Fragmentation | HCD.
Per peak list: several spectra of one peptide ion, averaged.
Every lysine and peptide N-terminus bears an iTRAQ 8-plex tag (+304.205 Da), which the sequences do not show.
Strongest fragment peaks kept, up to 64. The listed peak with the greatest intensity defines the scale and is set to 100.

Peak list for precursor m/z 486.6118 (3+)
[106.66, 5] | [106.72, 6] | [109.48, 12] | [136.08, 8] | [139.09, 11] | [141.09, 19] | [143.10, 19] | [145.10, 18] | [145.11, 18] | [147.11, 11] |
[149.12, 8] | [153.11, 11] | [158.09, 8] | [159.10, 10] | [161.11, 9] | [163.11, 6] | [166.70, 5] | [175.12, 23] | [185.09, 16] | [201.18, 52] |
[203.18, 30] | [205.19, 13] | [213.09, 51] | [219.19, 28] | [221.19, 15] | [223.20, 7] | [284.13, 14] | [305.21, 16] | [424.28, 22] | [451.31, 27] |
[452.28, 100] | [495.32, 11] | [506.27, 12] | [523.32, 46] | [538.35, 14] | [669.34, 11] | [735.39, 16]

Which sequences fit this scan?
1. FAPDANSK: 99%

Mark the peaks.
284.13 [internal-APD] | 305.21 [intact tag] | 424.28 [a1] | 451.31 [y1] | 452.28 [b1] | 495.32 [a2] | 523.32 [b2] | 538.35 [y2] | 735.39 [b4]

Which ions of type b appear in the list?
b1, b2 and b4.